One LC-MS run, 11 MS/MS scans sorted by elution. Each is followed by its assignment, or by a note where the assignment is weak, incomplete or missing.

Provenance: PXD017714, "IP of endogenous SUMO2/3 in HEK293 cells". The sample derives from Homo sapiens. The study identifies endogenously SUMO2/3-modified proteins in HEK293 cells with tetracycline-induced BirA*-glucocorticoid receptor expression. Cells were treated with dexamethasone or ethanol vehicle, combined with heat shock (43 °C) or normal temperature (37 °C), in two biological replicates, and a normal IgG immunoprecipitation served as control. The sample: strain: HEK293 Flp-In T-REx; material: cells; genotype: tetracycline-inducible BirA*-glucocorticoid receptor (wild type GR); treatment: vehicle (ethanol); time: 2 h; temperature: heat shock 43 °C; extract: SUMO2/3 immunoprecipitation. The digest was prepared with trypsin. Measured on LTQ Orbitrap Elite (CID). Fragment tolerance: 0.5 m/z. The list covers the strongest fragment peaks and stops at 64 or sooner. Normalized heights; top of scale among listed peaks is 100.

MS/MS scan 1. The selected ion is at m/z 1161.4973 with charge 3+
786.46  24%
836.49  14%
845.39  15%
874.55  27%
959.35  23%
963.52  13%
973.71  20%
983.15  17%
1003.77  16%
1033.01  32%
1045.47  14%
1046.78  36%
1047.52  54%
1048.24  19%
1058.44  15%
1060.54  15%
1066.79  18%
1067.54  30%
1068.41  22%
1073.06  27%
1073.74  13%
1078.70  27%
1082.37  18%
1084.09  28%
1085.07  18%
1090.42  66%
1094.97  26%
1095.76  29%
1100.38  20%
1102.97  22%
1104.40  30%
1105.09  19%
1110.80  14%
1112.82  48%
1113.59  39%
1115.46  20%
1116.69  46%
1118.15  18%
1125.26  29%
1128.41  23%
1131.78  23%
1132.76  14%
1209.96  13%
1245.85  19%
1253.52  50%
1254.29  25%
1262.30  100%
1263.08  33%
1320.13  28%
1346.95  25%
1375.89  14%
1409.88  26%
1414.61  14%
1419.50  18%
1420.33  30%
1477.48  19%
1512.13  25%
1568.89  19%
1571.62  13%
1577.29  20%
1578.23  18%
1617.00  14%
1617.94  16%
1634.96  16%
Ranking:
1. TLNGGSDAQDGNQPQHN[+0.9840]GESNEDSKDNHEASTK, probability 0.55
2. TLNGGSDAQDGNQPQHNGESNEDSKDNHEASTK picked at isotope +1, probability 0.10
3. TLNGGSDAQDGN[+0.9840]QPQHNGESNEDSKDNHEASTK, probability 0.05
4. TLNGGSDAQDGNQPQHNGESN[+0.9840]EDSKDNHEASTK, probability 0.05
Precursor neutral mass: 3481.470 Da
Marked peaks (best match):
y(23)²⁺ 1262.30
y(31)³⁺ 1090.42
y(20)²⁺ or b(32)³⁺ 1112.82
y(10) 1116.69
y(24)²⁺ 1320.13
y(16)²⁺ 874.55
y(7) 786.46
b(10) 959.35
y(27)²⁺ 1477.48
y(26)²⁺ 1419.50
y(31)²⁺ 1634.96

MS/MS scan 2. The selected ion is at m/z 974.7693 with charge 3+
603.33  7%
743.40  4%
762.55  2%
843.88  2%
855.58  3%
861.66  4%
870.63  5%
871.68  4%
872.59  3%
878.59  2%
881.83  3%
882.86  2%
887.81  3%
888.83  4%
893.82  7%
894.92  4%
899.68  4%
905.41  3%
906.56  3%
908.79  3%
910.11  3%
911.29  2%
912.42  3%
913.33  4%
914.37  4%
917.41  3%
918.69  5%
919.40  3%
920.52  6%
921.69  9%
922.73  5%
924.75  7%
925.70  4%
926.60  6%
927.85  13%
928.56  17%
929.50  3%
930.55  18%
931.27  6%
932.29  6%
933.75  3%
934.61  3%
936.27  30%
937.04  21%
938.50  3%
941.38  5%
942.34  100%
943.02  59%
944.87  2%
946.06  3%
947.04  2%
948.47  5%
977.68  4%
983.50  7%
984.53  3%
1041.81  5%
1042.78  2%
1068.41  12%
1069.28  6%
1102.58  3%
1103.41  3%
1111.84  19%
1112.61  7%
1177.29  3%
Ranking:
1. GSQNSSEHRPPASSTSEDVKAS[+79.9663]PSSANK, probability 0.45
Precursor neutral mass: 2921.286 Da
Marked peaks:
prec-H3PO4³⁺ 942.34
b(22)-H3PO4²⁺ 1111.84
b(18)²⁺ 927.85
y(19)-H3PO4²⁺ or y(18)²⁺ 921.69
b(9) 983.50
y(6) 603.33
y(8)-H3PO4 743.40
b(9) isotope 984.53

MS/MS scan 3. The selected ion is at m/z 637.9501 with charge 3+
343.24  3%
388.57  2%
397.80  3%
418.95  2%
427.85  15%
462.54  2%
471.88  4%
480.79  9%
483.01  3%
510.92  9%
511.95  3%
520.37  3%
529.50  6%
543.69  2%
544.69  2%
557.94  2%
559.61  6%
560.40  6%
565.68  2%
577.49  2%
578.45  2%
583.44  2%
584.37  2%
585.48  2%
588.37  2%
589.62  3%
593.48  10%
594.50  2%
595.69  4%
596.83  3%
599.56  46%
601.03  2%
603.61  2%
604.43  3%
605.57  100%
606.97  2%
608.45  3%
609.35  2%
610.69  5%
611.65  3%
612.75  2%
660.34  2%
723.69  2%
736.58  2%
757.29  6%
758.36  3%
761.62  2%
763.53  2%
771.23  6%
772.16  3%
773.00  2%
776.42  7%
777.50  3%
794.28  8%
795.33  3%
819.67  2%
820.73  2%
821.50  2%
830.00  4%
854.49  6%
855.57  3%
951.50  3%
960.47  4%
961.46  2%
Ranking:
1. RPDHSGGSPS[+79.9663]PPTSEPAR, probability 0.85
2. RPDHSGGS[+79.9663]PSPPTSEPAR, probability 0.10
Chemical formula: C75H119N26O31P | Calculated monoisotopic mass: 1910.8272 Da | Mass error: +0.7 ppm | Bonds covered: 5 of 17 | From protein: Smad nuclear-interacting protein 1 (SNIP1, Q8TAD8) | Taxon: Homo sapiens | Precursor neutral mass: 1910.828 Da
Marked peaks (best match):
prec-H3PO4³⁺ 605.57
y(8)²⁺ 427.85
b(5) 593.48
b(10)-H3PO4²⁺ 480.79
y(10)-H3PO4²⁺ or y(9)²⁺ 510.92
b(8) 794.28
y(8) 854.49
y(7) 757.29
b(10)-H3PO4 960.47
y(7) isotope 758.36
b(8) isotope 795.33
y(8) isotope 855.57
y(3) 343.24
b(5) isotope 594.50
b(10)-H3PO4 isotope 961.46

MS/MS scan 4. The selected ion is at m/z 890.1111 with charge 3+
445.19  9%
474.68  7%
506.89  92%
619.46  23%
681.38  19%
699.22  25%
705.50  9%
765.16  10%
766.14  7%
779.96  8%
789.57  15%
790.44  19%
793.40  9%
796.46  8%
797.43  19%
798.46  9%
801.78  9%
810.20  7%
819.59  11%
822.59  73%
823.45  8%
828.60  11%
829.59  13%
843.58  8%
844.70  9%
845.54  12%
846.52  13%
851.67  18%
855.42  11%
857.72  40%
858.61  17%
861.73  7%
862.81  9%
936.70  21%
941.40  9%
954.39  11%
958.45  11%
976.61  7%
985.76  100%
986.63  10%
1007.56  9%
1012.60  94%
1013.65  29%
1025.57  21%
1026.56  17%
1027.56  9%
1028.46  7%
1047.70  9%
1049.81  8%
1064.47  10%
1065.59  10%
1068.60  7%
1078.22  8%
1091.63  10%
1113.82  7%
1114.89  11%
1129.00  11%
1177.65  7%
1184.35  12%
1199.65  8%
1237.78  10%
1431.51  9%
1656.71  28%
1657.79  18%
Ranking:
1. GAAAAATGQPGTAPAGT[+79.9663]PGAPPLAGM[+15.9949]AIVK, probability 0.85
Chemical formula: C112H187N32O39PS | Calculated monoisotopic mass: 2667.3092 Da | Mass error: +0.9 ppm | Bonds covered: 12 of 29 | From protein: Transcription intermediary factor 1-beta (TRIM28, Q13263) | Taxon: Homo sapiens | Precursor neutral mass: 2667.311 Da
Marked peaks:
y(21)²⁺ 985.76
y(10) 1012.60
y(10)²⁺ 506.89
y(17)²⁺ 822.59
prec-H3PO4³⁺ 857.72
y(10) isotope 1013.65
b(20) 1656.71
b(9) 699.22
y(13)²⁺ 619.46
y(21)-H3PO4²⁺ or y(20)²⁺ 936.70
b(13) 1025.57
b(9)-H2O 681.38
b(20) isotope 1657.79
b(13) isotope 1026.56
b(12) 954.39
y(24)²⁺ 1129.00
b(21)-H3PO4²⁺ 828.60
b(18)²⁺ or y(16)-H2O²⁺ 765.16
y(13) 1237.78
b(19)²⁺ 793.40
y(7) 705.50
b(13)-H2O 1007.56
b(17) 1431.51
y(23)²⁺ 1078.22
b(20)-H3PO4²⁺ 779.96
b(10) 796.46
y(26)²⁺ 1199.65
y(22)²⁺ 1049.81
y(21)-H2O²⁺ 976.61

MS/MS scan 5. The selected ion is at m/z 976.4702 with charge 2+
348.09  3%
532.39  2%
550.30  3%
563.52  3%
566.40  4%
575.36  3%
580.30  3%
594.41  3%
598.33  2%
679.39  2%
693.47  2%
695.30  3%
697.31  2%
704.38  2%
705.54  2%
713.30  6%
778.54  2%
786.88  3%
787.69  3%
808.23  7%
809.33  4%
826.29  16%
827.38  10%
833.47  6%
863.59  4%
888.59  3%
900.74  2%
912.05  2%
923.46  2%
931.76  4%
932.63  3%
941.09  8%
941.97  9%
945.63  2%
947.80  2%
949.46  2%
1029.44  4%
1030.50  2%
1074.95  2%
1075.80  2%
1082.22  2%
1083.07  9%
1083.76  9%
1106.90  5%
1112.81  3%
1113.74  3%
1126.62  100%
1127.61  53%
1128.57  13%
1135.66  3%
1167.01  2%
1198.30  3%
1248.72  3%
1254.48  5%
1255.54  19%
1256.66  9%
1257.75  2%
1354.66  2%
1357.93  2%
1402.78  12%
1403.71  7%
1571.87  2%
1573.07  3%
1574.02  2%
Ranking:
1. ALN[+0.9840]SYFEPPVEESALER, probability 0.85
Chemical formula: C87H130N20O31 | Calculated monoisotopic mass: 1950.9211 Da | Mass error: +2.4 ppm | Bonds covered: 8 of 16 | From protein: Tyrosyl-DNA phosphodiesterase 2 (TDP2, O95551) | Taxon: Homo sapiens | Precursor neutral mass: 1950.926 Da
Marked peaks:
y(10) 1126.62
y(10) isotope 1127.61
y(11) 1255.54
b(7) 826.29
y(12) 1402.78
b(7) isotope 827.38
y(11) isotope 1256.66
y(16)²⁺ 941.09
b(7)-H2O 808.23
y(12) isotope 1403.71
y(7) 833.47
y(9) 1029.44
b(11) 1248.72
y(5) 575.36
b(5) 550.30
b(5)-H2O 532.39
y(6) 704.38
b(8) 923.46
b(6)-H2O 679.39
y(9) isotope 1030.50
b(6) 697.31

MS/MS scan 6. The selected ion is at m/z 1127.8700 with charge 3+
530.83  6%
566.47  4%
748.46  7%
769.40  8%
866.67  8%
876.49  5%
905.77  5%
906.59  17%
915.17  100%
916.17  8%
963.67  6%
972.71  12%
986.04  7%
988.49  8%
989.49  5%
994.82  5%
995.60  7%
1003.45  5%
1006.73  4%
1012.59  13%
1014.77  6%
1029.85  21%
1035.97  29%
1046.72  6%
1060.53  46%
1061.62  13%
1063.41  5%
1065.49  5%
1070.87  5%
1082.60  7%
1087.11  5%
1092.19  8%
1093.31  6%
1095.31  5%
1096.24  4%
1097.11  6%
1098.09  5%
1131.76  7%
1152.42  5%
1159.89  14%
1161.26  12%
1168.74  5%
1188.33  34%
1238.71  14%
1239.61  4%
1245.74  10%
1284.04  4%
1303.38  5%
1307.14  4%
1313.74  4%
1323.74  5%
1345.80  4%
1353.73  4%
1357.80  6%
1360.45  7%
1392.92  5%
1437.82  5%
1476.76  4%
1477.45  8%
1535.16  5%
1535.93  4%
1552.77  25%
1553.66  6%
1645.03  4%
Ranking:
1. LESVSFNQTGPYNDPPGNAFNAPSQGLQFQR picked at isotope +1, probability 0.85
Chemical formula: C149H218N42O49 | Calculated monoisotopic mass: 3379.5858 Da | Bonds covered: 14 of 30 | From protein: Pre-mRNA cleavage complex 2 protein Pcf11 (PCF11, O94913) | Taxon: Homo sapiens | Precursor neutral mass: 3380.588 Da (M+1 peak)
Marked peaks:
y(17)²⁺ 915.17
y(9) 1060.53
y(22)²⁺ 1188.33
b(14) 1552.77
y(19)²⁺ 1029.85
y(21)²⁺ 1159.89
y(23)²⁺ 1238.71
y(9) isotope 1061.62
y(18)²⁺ 972.71
b(22)²⁺ 1161.26
y(11) 1245.74
b(9)-H2O 988.49
y(16)²⁺ 866.67
y(6) 748.46
y(10) 1131.76
b(14) isotope 1553.66
b(12) 1323.74
b(13) 1437.82
b(10) 1063.41
y(7) 876.49
b(9) 1006.73
y(27)²⁺ 1476.76
b(26)²⁺ 1345.80
y(10)²⁺ 566.47

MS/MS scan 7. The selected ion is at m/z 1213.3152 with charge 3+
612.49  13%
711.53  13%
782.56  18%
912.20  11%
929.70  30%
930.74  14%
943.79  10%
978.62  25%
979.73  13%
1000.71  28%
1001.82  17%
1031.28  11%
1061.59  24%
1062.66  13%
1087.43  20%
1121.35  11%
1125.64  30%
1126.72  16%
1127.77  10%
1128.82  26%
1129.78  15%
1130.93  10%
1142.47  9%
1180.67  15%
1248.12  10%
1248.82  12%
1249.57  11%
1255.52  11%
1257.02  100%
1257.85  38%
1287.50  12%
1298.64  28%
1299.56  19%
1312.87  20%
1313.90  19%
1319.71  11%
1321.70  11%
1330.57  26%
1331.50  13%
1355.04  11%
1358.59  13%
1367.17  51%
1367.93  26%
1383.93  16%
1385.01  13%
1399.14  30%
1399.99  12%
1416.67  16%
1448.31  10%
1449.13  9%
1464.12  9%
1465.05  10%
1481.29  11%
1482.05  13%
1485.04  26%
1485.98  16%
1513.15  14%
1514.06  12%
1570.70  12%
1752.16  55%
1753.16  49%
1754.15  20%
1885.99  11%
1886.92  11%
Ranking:
1. VIGTLEEVHM[+15.9949]PQN[+0.9840]GINHPGITALAQAFAVNPLLR, probability 0.85
2. VIGTLEEVHM[+15.9949]PQ[+0.9840]NGINHPGITALAQAFAVNPLLR, probability 0.05
3. VIGTLEEVHM[+15.9949]PQNGIN[+0.9840]HPGITALAQAFAVNPLLR, probability 0.05
Chemical formula: C162H261N45O48S | Calculated monoisotopic mass: 3636.9086 Da | Mass error: +4.2 ppm | Bonds covered: 15 of 33 | From protein: Ran GTPase-activating protein 1 (RANGAP1, P46060) | Taxon: Homo sapiens | Precursor neutral mass: 3636.924 Da
Marked peaks (best match):
y(24)²⁺ 1257.02
y(17) 1752.16
y(17) isotope 1753.16
b(10) 1125.64
y(26)²⁺ 1399.14
y(8) 929.70
y(9) 1000.71
y(10) 1128.82
y(14) 1485.04
b(9) 978.62
y(12) 1312.87
y(21)²⁺ 1087.43
y(12) isotope 1313.90
y(7) 782.56
y(9) isotope 1001.82
b(10) isotope 1126.72
y(13) 1383.93
y(14) isotope 1485.98
y(10) isotope 1129.78
y(33)³⁺ 1180.67
y(8) isotope 930.74
y(13) isotope 1385.01
y(5) 612.49
y(6) 711.53
b(9) isotope 979.73
b(25)²⁺ 1319.71

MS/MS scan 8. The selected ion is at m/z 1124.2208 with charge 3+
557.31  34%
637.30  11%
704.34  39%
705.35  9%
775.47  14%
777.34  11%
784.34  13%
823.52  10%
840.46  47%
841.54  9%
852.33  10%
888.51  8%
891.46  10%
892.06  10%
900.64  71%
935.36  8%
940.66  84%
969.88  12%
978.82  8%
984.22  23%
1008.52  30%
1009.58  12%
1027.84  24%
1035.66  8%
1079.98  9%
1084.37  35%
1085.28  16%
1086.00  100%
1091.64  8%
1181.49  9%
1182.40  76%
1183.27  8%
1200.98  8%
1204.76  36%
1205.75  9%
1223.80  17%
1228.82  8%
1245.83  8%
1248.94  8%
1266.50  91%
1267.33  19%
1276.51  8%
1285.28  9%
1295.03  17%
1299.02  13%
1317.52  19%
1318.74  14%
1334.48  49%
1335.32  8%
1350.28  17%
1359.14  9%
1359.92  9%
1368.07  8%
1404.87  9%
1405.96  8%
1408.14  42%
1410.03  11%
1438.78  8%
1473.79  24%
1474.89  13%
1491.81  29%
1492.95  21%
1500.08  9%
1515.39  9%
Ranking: unassigned
Precursor neutral mass: 3369.641 Da

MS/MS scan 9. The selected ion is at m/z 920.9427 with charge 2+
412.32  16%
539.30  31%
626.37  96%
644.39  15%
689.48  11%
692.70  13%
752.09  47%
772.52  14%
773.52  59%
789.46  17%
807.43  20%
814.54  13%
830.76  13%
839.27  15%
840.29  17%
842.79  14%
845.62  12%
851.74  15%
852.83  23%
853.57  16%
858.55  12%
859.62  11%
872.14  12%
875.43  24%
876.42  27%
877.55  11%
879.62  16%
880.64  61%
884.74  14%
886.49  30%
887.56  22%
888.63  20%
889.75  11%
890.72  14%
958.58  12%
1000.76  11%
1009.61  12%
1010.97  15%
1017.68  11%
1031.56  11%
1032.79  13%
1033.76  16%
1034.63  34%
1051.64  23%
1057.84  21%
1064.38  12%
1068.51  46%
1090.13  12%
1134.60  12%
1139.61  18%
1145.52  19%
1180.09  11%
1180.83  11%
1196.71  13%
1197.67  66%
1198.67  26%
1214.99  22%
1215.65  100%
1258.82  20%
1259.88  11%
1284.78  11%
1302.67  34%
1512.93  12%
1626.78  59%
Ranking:
1. ATENDIYNFFSPLNPV, probability 0.90
Chemical formula: C85H121N19O27 | Calculated monoisotopic mass: 1839.8679 Da | Mass error: +1.6 ppm | Bonds covered: 6 of 15 | Precursor neutral mass: 1839.871 Da
Marked peaks:
b(10) 1215.65
y(6) or b(6)-H2O 626.37
y(10) 1197.67
b(14) 1626.78
y(7) 773.52
b(9) 1068.51
y(9) 1034.63
b(11) 1302.67
y(5) 539.30
y(10) isotope 1198.67
b(7) 807.43
b(7)-H2O 789.46
b(6) 644.39

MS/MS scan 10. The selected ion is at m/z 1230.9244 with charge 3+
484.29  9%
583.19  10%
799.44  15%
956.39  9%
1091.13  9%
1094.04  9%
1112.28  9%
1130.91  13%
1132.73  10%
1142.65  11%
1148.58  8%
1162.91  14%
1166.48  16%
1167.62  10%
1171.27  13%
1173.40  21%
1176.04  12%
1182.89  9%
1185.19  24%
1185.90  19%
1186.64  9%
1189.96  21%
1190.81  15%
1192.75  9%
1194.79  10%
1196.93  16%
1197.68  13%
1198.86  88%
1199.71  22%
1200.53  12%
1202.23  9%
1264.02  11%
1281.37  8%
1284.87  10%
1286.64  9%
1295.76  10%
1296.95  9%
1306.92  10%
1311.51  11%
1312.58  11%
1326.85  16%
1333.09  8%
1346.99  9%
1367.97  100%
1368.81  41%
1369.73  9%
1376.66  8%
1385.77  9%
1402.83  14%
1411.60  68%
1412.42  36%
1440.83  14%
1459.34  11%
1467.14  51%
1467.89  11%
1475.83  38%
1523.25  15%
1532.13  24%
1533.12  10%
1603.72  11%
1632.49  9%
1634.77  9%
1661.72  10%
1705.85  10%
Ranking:
1. GYEDYLQSPLQPLMDN[+0.9840]LESQTYEVFEKDPIK, probability 0.40
2. GYEDYLQSPLQPLMDNLESQ[+0.9840]TYEVFEKDPIK, probability 0.20
3. GYEDYLQSPLQ[+0.9840]PLMDNLESQTYEVFEKDPIK, probability 0.15
Precursor neutral mass: 3689.751 Da
Marked peaks (best match):
y(23)²⁺ 1367.97
y(20)²⁺ 1198.86
y(24)²⁺ 1411.60
y(25)²⁺ 1475.83
y(26)²⁺ 1532.13
b(10) 1166.48
b(10) isotope 1167.62
y(18)²⁺ 1094.04
b(8) 956.39
b(10)-H2O 1148.58

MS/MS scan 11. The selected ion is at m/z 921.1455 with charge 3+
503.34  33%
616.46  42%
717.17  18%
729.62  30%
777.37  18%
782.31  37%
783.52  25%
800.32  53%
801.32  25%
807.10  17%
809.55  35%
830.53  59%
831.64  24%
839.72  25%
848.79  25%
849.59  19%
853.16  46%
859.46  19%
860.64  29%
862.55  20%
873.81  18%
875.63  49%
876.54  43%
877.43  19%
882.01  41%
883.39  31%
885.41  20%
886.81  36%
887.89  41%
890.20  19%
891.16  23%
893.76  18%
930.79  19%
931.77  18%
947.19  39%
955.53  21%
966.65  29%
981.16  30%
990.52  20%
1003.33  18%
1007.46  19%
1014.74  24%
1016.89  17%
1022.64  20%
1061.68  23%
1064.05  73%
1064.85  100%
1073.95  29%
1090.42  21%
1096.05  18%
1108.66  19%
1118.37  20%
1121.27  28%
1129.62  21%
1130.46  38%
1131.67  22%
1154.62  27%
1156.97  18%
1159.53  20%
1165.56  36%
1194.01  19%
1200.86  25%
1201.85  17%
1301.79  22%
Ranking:
1. C[+57.0215]PLVGSSVPWAFMQGEIATILAGDIK picked at isotope +1, probability 0.90
Chemical formula: C125H198N30O36S2 | Calculated monoisotopic mass: 2759.4026 Da | Bonds covered: 14 of 25 | From protein: Interferon regulatory factor 2-binding protein 1 (IRF2BP1, Q8IU81) | Taxon: Homo sapiens | Precursor neutral mass: 2760.415 Da (M+1 peak)
Marked peaks:
b(20)-H2O²⁺ 1064.05
y(8) 830.53
b(8) or b(15)-H2O²⁺ 800.32
y(6) 616.46
b(22)²⁺ 1165.56
b(15)²⁺ 809.55
y(5) 503.34
y(7) 729.62
y(18)²⁺ 981.16
b(11) 1154.62
y(12) 1200.86
y(16)²⁺ 839.72
y(8) isotope 831.64
y(10) 1014.74
b(12) 1301.79
b(21)²⁺ 1129.62
b(17)²⁺ 930.79
b(13)²⁺ 717.17
y(12) isotope 1201.85